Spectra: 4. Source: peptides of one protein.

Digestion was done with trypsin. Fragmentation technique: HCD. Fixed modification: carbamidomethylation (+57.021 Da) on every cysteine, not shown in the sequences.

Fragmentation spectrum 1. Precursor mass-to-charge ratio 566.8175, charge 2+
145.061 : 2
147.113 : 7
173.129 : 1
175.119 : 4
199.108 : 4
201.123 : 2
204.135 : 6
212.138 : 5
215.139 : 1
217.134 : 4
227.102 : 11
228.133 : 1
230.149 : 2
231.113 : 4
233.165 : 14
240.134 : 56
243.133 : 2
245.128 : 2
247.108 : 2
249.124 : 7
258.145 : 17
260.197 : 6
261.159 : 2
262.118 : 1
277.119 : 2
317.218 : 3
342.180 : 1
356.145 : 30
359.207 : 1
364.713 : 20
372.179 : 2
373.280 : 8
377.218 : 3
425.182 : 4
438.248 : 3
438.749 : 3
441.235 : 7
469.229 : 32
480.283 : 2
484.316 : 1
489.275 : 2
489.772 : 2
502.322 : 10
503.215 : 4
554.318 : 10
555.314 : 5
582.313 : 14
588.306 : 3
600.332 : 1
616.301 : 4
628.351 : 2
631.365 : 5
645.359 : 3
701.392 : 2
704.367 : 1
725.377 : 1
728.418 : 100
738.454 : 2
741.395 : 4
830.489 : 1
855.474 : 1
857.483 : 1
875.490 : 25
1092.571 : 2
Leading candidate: GSLFPEELLK
Posterior probability: 0.99
Fragment matches: 147.11 is y1, 260.20 is y2, 373.28 is y3, 502.32 is y4, 631.37 is y5, 728.42 is y6, 364.71 is y6²⁺, 875.49 is y7, 438.25 is y7²⁺, 145.06 is b2, 258.15 is b3, 484.32 is y4-H2O, 857.48 is y7-H2O, 240.13 is b3-H2O, 230.15 is a3, 173.13 is internal SL-CO, 199.11 is internal PE-CO, 201.12 is internal SL, 215.14 is internal EL-CO, 217.13 is internal FP-CO, 227.10 is internal PE, 233.17 is internal LF-CO, 243.13 is internal EL, 245.13 is internal FP, 261.16 is internal LF, 356.15 is internal PEE, 372.18 is internal EEL, 469.23 is internal PEEL, 503.22 is internal FPEE, 582.31 is internal PEELL, 438.75 is y7²⁺+i

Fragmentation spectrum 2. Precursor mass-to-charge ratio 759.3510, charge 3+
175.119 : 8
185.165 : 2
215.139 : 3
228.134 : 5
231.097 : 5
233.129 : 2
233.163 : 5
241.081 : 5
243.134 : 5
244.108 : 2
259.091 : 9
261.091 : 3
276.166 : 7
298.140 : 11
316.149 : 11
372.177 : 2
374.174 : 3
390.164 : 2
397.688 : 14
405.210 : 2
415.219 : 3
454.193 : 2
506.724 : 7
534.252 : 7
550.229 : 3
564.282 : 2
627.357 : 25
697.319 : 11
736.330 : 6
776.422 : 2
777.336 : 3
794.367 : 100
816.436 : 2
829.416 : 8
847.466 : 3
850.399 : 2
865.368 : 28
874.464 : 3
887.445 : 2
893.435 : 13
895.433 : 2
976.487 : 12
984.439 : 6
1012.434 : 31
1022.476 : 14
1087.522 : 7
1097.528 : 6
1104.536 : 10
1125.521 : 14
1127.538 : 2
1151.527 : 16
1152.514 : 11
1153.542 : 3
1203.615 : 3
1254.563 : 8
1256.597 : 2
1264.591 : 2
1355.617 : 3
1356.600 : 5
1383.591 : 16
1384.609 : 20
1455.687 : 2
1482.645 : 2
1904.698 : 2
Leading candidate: YRDDSVEFIEEVPYEETR
Posterior probability: 0.99
Fragment matches: 175.12 is y1, 276.17 is y2, 405.21 is y3, 534.25 is y4, 697.32 is y5, 794.37 is y6, 397.69 is y6²⁺, 893.44 is y7, 1022.48 is y8, 1151.53 is y9, 1264.59 is y10, 550.23 is b4, 736.33 is b6, 865.37 is b7, 1012.43 is b8, 506.72 is b8²⁺, 1125.52 is b9, 1254.56 is b10, 1383.59 is b11, 777.34 is y6-NH3, 984.44 is a8, 1097.53 is a9, 1355.62 is a11, 215.14 is internal IE-CO, 231.10 is internal ET, 241.08 is internal EE-H2O, 243.13 is internal IE, 259.09 is internal EE, 298.14 is internal SVE-H2O, 316.15 is internal SVE, 372.18 is internal IEE, 390.16 is internal PYE

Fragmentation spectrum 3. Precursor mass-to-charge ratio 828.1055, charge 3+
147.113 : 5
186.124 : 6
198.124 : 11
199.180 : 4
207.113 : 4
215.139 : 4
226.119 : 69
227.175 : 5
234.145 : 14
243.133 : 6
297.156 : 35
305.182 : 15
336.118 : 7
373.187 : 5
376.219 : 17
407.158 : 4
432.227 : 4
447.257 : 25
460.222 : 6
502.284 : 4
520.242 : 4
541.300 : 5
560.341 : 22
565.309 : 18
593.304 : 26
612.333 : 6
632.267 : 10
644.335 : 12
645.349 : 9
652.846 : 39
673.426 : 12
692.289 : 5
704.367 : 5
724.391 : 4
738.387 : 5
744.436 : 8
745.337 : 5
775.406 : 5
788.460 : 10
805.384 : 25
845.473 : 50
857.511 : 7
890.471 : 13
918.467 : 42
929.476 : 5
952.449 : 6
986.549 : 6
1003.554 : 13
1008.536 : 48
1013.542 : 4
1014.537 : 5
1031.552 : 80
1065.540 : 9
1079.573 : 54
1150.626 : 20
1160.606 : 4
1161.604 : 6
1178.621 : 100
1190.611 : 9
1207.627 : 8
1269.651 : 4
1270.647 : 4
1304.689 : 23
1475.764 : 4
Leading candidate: LLNDHPDLLFPQAYGDIIAAASK
Posterior probability: 0.99
Fragment matches: 147.11 is y1, 234.15 is y2, 305.18 is y3, 376.22 is y4, 447.26 is y5, 560.34 is y6, 673.43 is y7, 845.47 is y9, 1008.54 is y10, 1079.57 is y11, 1207.63 is y12, 1304.69 is y13, 652.85 is y13²⁺, 227.18 is b2, 593.30 is b5, 297.16 is b5²⁺, 805.38 is b7, 918.47 is b8, 1031.55 is b9, 1178.62 is b10, 1190.61 is y12-NH3, 644.34 is y13-NH3²⁺, 1013.54 is b9-H2O, 1160.61 is b10-H2O, 1161.60 is b10-NH3, 199.18 is a2, 565.31 is a5, 890.47 is a8, 1003.55 is a9, 1150.63 is a10, 198.12 is internal PQ-CO, 226.12 is internal PQ, 336.12 is internal YGD, 373.19 is internal FPQ, 407.16 is internal AYGD, 460.22 is internal PQAY, 632.27 is internal PQAYGD, 1014.54 is b9-H2O+i

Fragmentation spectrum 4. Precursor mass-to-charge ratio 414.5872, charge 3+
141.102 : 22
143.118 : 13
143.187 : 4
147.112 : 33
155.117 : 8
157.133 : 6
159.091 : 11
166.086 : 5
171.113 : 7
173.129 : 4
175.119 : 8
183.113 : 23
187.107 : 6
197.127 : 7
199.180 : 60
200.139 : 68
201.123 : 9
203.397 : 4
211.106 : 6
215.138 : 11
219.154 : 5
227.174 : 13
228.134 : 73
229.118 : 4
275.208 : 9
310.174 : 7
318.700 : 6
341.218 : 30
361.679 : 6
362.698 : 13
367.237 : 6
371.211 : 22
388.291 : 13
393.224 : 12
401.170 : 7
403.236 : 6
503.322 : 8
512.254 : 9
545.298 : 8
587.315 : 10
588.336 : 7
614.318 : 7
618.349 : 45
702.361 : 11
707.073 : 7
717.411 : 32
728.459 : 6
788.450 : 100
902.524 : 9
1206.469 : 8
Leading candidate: ILNIAVDDLKK
Posterior probability: 0.99
Fragment matches: 147.11 is y1, 275.21 is y2, 388.29 is y3, 503.32 is y4, 618.35 is y5, 717.41 is y6, 788.45 is y7, 227.17 is b2, 341.22 is b3, 199.18 is a2, 143.12 is internal AV-CO, 171.11 is internal AV, 200.14 is internal LN-CO, 201.12 is internal DL-CO, 228.13 is internal LN, 229.12 is internal DL

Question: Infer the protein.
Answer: Lytic murein transglycosylase (B9G79_12350, A0A1Z3NA02, Bdellovibrio bacteriovorus).

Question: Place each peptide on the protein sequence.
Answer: ILNIAVDDLKK (512-522), LLNDHPDLLFPQAYGDIIAAASK (562-584), YRDDSVEFIEEVPYEETR (688-705), GSLFPEELLK (727-736).

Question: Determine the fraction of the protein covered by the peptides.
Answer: Covered residues: 62/739 (8%).